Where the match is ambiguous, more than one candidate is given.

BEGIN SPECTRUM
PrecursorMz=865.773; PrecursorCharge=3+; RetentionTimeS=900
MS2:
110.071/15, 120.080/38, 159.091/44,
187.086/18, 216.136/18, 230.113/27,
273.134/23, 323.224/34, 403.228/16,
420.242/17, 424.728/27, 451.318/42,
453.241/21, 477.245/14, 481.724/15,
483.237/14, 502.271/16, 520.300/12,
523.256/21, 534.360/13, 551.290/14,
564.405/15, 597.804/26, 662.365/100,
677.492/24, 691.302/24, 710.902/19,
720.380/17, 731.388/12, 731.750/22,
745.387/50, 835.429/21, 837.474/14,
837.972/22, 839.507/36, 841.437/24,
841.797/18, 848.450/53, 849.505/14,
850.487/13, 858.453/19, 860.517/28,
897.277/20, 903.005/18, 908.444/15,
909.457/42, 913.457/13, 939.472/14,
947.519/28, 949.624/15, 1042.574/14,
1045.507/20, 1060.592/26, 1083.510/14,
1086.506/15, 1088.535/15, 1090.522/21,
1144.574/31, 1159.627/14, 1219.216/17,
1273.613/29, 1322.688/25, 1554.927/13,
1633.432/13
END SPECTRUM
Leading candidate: (tmtpro)-DLEWVIFDEVHYINDVER
Est. probability: 99%
Modifications: a TMTpro tag on the N-terminus | Cleavages seen: 11 of 17 | Source protein: Superkiller complex protein 2 (SKIC2, Q15477) | Residues: 416-433 | Taxon: Homo sapiens | Precursor neutral mass: 2594.297 Da | Order taken from the database: L2-E3, F7-D8, I13-D15, V16-R18
Assigned peaks: 110.071 is imm H; 120.080 is imm F; 159.091 is imm W; 403.228 is y3; 420.242 is b1; 523.256 is y8^2; 662.365 is b3; 745.387 is y6; 835.429 is b11-H2O^2; 848.450 is b4; 908.444 is y7; 947.519 is b5; 1042.574 is b6-H2O; 1045.507 is y8; 1060.592 is b6; 1088.535 is y17^2; 1144.574 is y9; 1273.613 is y10; 1322.688 is b8

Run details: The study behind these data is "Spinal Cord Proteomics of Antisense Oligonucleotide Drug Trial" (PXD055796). The sample was taken from Homo sapiens. Conditions of this sample: run type: fraction series; material: spinal cord tissue; extract: high-pH reversed-phase peptide fraction; fraction: 62. Digestion of the proteins employed trypsin. Tandem mass spectra were obtained on Orbitrap Astral by means of HCD fragmentation.